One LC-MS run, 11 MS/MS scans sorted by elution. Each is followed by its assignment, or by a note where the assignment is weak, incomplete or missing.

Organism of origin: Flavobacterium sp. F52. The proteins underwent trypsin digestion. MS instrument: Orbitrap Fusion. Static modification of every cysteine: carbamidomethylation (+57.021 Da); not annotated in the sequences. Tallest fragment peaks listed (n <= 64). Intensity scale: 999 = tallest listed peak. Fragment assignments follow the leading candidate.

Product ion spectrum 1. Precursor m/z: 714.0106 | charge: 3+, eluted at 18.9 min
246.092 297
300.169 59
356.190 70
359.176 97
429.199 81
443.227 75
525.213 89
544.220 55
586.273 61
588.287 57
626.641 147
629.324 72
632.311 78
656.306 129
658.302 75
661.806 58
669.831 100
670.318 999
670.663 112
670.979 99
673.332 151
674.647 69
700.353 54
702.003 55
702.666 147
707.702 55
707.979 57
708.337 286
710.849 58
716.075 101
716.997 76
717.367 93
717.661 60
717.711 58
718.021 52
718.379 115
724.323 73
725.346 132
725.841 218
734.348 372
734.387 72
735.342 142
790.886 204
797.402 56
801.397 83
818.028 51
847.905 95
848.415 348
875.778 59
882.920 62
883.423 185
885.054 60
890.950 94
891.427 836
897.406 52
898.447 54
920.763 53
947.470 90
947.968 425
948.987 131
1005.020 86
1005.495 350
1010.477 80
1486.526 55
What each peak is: {"b2": 246.09, "internal-NLQ": 356.19, "b3": 359.18, "y10^2": 586.27, "y17^3": 632.31, "b6-17": 656.31, "y12-17^2": 661.81, "y12^2": 670.32, "b6": 673.33, "prec-17^3": 708.34, "y13-18^2": 725.35, "y13-17^2": 725.84, "y13^2": 734.35, "y14^2": 790.89, "y6": 797.40, "b7": 801.40, "y15^2": 847.91, "y16-17^2": 882.92, "y16^2": 891.43, "b8": 898.45, "y17^2": 947.97}
Suggested sequence: MNLSNLQPAEGSTHN(+0.98)QNKR 45%; else MNLSNLQPAEGSTHNQN(+0.98)KR 35%; else MNLSNLQPAEGSTHNQ(+0.98)NKR 10%
Localization is not certain.

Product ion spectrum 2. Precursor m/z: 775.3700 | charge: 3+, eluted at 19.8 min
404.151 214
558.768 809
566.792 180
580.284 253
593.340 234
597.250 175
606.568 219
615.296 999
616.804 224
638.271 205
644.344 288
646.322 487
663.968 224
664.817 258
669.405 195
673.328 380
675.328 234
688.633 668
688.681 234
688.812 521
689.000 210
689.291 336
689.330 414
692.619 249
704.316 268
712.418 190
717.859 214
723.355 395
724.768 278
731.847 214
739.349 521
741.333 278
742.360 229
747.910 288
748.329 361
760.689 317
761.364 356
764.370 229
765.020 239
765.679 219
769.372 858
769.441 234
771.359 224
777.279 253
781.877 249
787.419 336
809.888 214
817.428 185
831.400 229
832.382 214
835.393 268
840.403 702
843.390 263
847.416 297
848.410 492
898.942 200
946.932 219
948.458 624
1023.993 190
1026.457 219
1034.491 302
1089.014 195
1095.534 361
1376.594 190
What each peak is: {"b11^2": 615.30, "y12-18^2": 664.82, "b13^2": 739.35, "prec-18^3": 769.37, "b15-18^2": 831.40, "b15^2": 840.40, "y8": 847.42, "y15^2": 848.41, "y9": 948.46, "y20^2": 1089.01, "y10": 1095.53}
Suggested sequence: FNGGRPSVYHNFTTTPNN(+0.98)TAK 15%; else FNGGRPSVYHNFTTTPN(+0.98)NTAK 15%
Localization is not certain.

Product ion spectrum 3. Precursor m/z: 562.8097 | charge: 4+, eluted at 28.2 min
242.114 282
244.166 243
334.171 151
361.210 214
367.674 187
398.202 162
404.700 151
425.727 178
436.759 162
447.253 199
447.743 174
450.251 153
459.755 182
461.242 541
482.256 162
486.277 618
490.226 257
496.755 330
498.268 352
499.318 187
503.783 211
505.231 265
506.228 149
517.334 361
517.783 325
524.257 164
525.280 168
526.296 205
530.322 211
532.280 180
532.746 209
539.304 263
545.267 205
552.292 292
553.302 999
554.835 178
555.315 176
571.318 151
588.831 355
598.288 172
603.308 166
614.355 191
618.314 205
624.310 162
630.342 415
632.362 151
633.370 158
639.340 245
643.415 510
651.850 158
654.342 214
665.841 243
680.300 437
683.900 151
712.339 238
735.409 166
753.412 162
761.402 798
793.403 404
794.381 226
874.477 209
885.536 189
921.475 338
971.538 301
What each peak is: {"b8^2": 425.73, "b9^2": 461.24, "y8^2": 486.28, "y4-18": 499.32, "y4": 517.33, "b10^2": 517.78, "b11^2": 553.30, "b12^2": 588.83, "y5-18": 614.36, "b13-18^2": 630.34, "y5": 632.36, "b13^2": 639.34, "y14^2": 735.41, "y6": 761.40, "y7": 874.48, "b9": 921.48, "y8": 971.54}
Suggested sequence: LKN(+0.98)GHLDAAIAATPLEDEKIK 90%
Modified residues: deamidation on N3
Molecular formula: C99H166N26O33
Order not fixed by the main ion series: L1-D7, E18-K21

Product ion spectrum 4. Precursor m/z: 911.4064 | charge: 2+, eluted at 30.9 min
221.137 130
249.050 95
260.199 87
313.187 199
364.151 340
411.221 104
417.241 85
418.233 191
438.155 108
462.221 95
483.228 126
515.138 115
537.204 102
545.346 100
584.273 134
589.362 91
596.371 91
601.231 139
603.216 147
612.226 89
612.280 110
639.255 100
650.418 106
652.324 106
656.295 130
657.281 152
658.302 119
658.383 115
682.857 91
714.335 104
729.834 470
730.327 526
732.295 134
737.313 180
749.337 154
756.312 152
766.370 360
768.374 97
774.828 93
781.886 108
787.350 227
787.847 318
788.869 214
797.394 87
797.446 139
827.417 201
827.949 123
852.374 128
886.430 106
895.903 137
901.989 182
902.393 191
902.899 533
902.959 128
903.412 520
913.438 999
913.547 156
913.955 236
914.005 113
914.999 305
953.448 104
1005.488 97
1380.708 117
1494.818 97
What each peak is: {"b3": 364.15, "y4": 418.23, "y10^2": 584.27, "y6": 652.32, "y12^2": 656.30, "y13^2": 729.83, "y7-17": 749.34, "b7": 756.31, "y7": 766.37, "y14^2": 787.35, "y14^2 M+1": 787.85, "y15-17^2": 852.37, "prec-18^2": 902.39, "prec-17^2": 902.90}
Suggested sequence: TFDFGSTYHNSFN(+0.98)GVK 80%

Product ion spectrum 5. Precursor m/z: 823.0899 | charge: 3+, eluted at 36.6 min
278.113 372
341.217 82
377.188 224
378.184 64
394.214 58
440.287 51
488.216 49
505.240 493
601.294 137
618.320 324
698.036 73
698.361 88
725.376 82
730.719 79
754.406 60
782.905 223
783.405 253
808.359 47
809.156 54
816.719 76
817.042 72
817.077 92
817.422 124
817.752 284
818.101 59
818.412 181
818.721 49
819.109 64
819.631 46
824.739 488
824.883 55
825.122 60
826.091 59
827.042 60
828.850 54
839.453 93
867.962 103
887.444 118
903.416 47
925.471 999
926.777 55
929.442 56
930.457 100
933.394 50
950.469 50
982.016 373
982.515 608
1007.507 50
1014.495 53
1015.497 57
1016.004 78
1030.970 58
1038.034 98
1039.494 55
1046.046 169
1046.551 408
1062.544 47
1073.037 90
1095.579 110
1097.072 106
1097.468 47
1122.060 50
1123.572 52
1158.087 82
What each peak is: {"b2": 278.11, "internal-VQI": 341.22, "b3": 377.19, "internal-TKPI": 440.29, "b4-17": 488.22, "b4": 505.24, "b5-17": 601.29, "b5": 618.32, "y20^3": 730.72, "y13^2": 754.41, "y14^2": 782.91, "y14^2 M+1": 783.41, "prec-18^3": 817.08, "prec-17^3": 817.42, "prec-17^3 M+1": 817.75, "y15^2": 839.45, "y16^2": 867.96, "y17^2": 925.47, "y18^2": 982.02, "y18^2 M+1": 982.52, "y19^2": 1046.05, "y19^2 M+1": 1046.55, "y20^2": 1095.58}
Suggested sequence: YNVQIN(+0.98)GIGPGYFATEQTKPIR 90%
Modified residues: deamidation on N6
Molecular formula: C112H171N29O34
Order not fixed by the main ion series: Y1-N2, P10-R22

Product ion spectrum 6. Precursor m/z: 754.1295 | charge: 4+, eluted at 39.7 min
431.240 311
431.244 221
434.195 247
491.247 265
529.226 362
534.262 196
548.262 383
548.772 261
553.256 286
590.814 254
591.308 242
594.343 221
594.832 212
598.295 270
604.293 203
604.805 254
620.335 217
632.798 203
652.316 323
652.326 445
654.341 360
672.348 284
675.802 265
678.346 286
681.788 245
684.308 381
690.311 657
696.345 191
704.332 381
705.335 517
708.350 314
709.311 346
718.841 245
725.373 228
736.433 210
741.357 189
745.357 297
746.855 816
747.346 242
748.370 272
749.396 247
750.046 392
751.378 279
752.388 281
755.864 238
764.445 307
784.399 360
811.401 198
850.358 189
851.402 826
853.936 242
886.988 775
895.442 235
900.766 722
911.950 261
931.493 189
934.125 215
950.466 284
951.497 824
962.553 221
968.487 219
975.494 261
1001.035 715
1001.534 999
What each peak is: {"y3": 431.24, "y10^2": 604.29, "y11^2": 632.80, "internal-PGNHFV": 652.32, "y12^2": 690.31, "b14-17^2": 696.35, "y6": 704.33, "y13^2": 746.86, "b15-18^2": 752.39, "y22^3": 811.40, "y7": 851.40, "b18-17^2": 895.44, "y25^3": 900.77, "y8": 950.47}
Suggested sequence: LTVPGNHFVVASGELIN(+0.98)GQEVFSADHFK 90%
Modified residues: deamidation on N17
Molecular formula: C137H205N35O42
Order not fixed by the main ion series: L1-V3, P4-N6, H7-L15, Q19-E20, S23-D25, H26-K28

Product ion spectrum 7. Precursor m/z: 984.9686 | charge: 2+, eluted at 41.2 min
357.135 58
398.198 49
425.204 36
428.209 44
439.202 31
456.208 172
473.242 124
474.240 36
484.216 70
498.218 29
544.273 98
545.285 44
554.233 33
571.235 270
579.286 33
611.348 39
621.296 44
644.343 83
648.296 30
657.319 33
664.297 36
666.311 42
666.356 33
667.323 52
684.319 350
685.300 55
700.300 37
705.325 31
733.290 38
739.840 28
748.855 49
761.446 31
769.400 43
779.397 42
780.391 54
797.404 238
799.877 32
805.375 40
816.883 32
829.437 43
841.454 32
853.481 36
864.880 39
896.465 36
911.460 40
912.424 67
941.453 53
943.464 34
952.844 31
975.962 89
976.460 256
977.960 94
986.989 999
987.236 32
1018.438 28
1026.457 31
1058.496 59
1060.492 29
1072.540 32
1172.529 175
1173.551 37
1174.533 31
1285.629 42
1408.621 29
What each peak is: {"b4": 357.14, "b5": 456.21, "y3": 473.24, "y4": 544.27, "b6": 571.24, "b7-18": 666.31, "b7": 684.32, "y12-17^2": 748.86, "b8-18": 779.40, "b8": 797.40, "y6": 829.44, "b9": 911.46, "y16^2": 941.45, "y7": 943.46, "prec-18^2": 975.96, "prec-17^2": 976.46, "b10": 1026.46, "y8": 1058.50, "y9": 1172.53, "y10": 1285.63, "b13-17": 1408.62}
Suggested sequence: SPGDVDLLNN(+0.98)NWVAYYK 90%
Modified residues: deamidation on N10
Molecular formula: C90H129N21O29
Order not fixed by the main ion series: P2-D4, W12-V13, Y15-K17

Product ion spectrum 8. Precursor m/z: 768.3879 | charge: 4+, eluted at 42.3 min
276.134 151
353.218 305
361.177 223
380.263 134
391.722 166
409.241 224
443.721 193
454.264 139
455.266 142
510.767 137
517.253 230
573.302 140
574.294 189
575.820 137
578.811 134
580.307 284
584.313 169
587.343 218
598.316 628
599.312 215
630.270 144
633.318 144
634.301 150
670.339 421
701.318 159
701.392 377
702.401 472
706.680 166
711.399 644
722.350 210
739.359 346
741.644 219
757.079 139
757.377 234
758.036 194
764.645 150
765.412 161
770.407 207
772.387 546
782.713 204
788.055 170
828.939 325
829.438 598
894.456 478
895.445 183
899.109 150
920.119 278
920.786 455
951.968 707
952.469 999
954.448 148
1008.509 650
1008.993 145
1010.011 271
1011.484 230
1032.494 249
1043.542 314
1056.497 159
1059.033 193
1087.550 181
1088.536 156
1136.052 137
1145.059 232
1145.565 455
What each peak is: {"b4-17": 409.24, "b6-18": 580.31, "b6": 598.32, "b7": 711.40, "b8-17": 765.41, "y13^2": 772.39, "y14^2": 828.94, "y14^2 M+1": 829.44, "y15^2": 894.46, "y25^3": 920.12, "y16^2": 951.97, "y16^2 M+1": 952.47, "y17^2": 1008.51, "b20-18^2": 1032.49, "y18^2": 1059.03, "y19^2": 1087.55, "y20-18^2": 1136.05, "y20^2": 1145.06, "y20^2 M+1": 1145.57}
Suggested sequence: QALLN(+0.98)GIADGTIDMITSDHNPIDIEFKK 80%

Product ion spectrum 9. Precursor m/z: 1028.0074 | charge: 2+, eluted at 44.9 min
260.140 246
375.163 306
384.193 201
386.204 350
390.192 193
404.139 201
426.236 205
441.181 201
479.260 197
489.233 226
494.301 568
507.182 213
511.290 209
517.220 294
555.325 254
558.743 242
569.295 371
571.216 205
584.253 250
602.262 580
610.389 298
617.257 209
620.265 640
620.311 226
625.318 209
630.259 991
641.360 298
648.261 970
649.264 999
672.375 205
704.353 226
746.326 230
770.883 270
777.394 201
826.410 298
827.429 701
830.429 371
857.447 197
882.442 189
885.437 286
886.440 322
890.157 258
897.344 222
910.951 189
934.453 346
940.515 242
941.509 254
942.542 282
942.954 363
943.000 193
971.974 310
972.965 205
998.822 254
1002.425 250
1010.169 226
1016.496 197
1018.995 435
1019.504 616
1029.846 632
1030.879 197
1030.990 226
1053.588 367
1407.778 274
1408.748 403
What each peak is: {"y4": 494.30, "b6": 517.22, "a7": 620.27, "b7-18": 630.26, "y5": 641.36, "b7": 648.26, "y7": 827.43, "y16^2": 885.44, "y17-17^2": 934.45, "y8": 940.52, "y17^2": 942.95, "b10": 1002.43, "prec-18^2": 1019.00, "prec-17^2": 1019.50, "y9": 1053.59, "y12": 1407.78}
Suggested sequence: IGN(+0.98)SGSMPQEIIEGFAYLK 90%
Modified residues: deamidation on N3
Molecular formula: C92H143N21O30S
Order not fixed by the main ion series: I1-G2, S4-S6, P8-E10, E13-G14, A16-K19

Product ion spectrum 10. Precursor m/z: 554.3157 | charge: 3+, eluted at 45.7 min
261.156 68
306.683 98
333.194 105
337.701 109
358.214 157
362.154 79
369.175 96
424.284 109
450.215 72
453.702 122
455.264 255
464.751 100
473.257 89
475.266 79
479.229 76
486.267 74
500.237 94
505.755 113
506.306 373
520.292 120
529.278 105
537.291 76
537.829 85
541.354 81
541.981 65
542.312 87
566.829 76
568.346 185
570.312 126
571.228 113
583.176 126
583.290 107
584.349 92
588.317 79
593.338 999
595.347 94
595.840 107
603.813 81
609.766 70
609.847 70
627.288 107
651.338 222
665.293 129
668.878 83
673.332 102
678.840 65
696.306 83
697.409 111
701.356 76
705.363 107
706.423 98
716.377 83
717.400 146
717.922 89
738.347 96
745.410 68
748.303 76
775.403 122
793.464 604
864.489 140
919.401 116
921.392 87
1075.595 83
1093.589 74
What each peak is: {"b4": 455.26, "internal-PFIQ": 486.27, "y4": 506.31, "b5": 568.35, "y5": 593.34, "y6": 706.42, "y8": 864.49, "y10-18": 1075.60, "y10": 1093.59}
Suggested sequence: (+26.02)-ALPFIQTASISFIAR 85%
Modified residues: an acetaldehyde adduct on the N-terminus
Order not fixed by the main ion series: A1-F4, Q6-T7, A8-S9, F12-R15

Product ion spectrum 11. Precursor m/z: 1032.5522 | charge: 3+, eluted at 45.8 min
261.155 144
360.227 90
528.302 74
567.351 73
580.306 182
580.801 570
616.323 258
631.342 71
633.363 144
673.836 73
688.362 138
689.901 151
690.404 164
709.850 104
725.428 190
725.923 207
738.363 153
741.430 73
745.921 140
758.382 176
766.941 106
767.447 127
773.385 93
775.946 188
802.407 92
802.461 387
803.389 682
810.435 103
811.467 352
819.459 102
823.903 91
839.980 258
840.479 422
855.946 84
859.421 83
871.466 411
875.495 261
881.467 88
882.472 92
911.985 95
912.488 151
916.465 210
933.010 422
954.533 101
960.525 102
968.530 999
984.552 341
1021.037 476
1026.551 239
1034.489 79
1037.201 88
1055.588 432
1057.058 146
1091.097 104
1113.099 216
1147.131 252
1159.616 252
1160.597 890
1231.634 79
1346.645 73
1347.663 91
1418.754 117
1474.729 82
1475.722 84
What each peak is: {"y2": 261.16, "y3": 360.23, "b9^2": 528.30, "internal-PILATA": 567.35, "y11^2": 580.80, "y12^2": 616.32, "y6": 631.34, "b11^2": 633.36, "y13^2": 673.84, "y7": 688.36, "b12^2": 689.90, "b12^2 M+1": 690.40, "b13^2": 725.43, "b13^2 M+1": 725.92, "b6": 758.38, "b14-18^2": 766.94, "b14-17^2": 767.45, "y16^2": 773.39, "b14^2": 775.95, "b15-18^2": 802.46, "y8": 803.39, "b15^2": 811.47, "y17^2": 823.90, "b16^2": 839.98, "b16^2 M+1": 840.48, "y18^2": 859.42, "b7": 871.47, "b17^2": 875.50, "y9": 916.47, "b18^2": 933.01, "b19^2": 968.53, "b8": 984.55, "y21^2": 1021.04, "prec-18^3": 1026.55, "b9": 1055.59, "y23^2": 1113.10, "b22^2": 1147.13, "y11": 1160.60, "y12": 1231.63, "y13": 1346.65, "y15": 1474.73, "y15 M+1": 1475.72}
Suggested sequence: TNKDWLILAPILATAGADAPFIN(+0.98)GGDVVNK 99%
Modified residues: deamidation on N23
Molecular formula: C141H223N35O43
Order not fixed by the main ion series: T1-L6, P10-I11, P20-F21, G25-V27, N29-K30